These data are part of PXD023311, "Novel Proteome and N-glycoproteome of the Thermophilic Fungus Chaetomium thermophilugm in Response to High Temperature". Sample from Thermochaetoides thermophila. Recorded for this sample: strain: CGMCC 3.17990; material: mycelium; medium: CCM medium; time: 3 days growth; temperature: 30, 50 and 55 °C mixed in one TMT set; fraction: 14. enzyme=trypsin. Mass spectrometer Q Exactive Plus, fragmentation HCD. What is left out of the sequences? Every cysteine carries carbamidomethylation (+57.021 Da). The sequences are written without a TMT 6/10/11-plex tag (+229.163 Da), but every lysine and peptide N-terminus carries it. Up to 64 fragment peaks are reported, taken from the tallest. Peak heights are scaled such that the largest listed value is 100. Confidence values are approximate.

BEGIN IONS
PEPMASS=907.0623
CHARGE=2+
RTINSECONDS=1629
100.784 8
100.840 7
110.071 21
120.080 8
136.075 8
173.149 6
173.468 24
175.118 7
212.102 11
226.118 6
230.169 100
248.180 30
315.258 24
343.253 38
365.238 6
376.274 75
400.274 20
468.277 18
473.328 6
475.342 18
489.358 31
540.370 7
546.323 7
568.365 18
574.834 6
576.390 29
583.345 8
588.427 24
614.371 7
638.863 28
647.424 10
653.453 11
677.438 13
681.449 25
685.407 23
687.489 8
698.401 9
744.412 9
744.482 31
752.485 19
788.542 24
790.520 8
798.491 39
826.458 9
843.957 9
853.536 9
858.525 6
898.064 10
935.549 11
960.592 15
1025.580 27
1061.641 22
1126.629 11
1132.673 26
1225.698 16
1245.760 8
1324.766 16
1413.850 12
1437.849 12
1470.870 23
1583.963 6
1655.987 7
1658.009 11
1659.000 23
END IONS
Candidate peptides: {"IGPALATGN[+0.9840]TVVLK": 0.98}
Modifications: deamidation on N9; Mass error: -1.4 ppm; Share of listed intensity explained: 57%; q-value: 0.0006; Observed mass: 1812.110 Da; Order taken from the database: P3-A4, G8-N9
Peak annotations:
- 376.274: y1
- 489.358: y2
- 588.427: y3
- 687.489: y4
- 788.542: y5
- 960.592: y7
- 1061.641: y8
- 1132.673: y9
- 1245.760: y10
- 1413.850: y12
- 1470.870: y13
- 343.253: b1
- 400.274: b2
- 568.365: b4
- 681.449: b5
- 752.485: b6
- 853.536: b7
- 1025.580: b9
- 1126.629: b10
- 1225.698: b11
- 1324.766: b12
- 1437.849: b13
- 315.258: a1
- 540.370: a4
- 653.453: a5
- 898.064: precursor-H2O++
- 226.118: GPA internal
- 230.169: whole tag